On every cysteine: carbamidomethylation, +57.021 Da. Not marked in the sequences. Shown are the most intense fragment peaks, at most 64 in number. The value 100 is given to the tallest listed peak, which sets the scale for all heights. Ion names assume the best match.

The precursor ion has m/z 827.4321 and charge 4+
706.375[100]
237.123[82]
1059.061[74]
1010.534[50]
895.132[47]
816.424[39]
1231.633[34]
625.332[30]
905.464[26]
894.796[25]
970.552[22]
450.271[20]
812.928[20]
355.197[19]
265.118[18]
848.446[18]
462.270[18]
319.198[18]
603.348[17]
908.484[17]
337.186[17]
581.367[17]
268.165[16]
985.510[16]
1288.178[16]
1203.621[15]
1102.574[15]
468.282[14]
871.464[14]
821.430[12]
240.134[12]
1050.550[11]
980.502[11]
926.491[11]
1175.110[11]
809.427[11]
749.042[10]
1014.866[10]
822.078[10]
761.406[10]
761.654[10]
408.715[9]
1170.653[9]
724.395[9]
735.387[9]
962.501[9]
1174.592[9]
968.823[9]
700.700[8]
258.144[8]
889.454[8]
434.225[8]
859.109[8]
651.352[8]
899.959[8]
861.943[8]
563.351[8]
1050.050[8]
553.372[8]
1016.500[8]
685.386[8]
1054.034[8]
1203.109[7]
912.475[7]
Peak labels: 706.38 is y19^3, 237.12 is a2, 1059.06 is y19^2, 1010.53 is y18^2, 816.42 is y7, 1231.63 is y24^2, 905.46 is y16^2, 812.93 is y14^2, 355.20 is PLGS internal, 265.12 is b2, 848.45 is y15^2, 319.20 is y3, 581.37 is PLGSIL internal, 268.17 is PLG internal, 1288.18 is y25^2, 1102.57 is y20^2, 468.28 is PLGSI internal, 1050.55 is y19-NH3^2, 1014.87 is y30^3, 761.41 is y30^4, 761.65 is y30^4 iso1, 408.72 is y7^2, 735.39 is y20^3, 1174.59 is y22^2, 258.14 is y5-H2O^2, 434.23 is y4, 859.11 is y25^3, 1050.05 is y19-H2O^2, 1203.11 is y23^2
Ranked matches:
1) TYPLGSILGGGSSPPLNAPDRSPQKPWVDTAK	90%
Backbone bonds with an ion: 14 of 31
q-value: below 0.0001
Source protein: Glucan 1,4-beta-glucosidase (CCNA_00839, A0A0H3C7X7)
Position in protein: 86-117
Organism: Caulobacter vibrioides
Residues whose order the peaks leave open: T1-Y2, P3-I7, G11-S12, P15-L16, P19-K25, P26-V28, T30-K32

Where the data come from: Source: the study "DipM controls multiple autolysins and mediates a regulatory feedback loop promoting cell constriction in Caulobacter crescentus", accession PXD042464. Derived from Caulobacter vibrioides. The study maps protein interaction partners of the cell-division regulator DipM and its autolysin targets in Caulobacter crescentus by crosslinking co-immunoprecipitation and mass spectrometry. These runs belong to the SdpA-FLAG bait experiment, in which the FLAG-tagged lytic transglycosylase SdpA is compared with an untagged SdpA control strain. The sample: strain: NA1000 derivative; material: cells; extract: anti-FLAG co-immunoprecipitation after formaldehyde crosslinking. The enzyme used for digestion was trypsin. Instrument: Q Exactive Plus (fragmentation by HCD).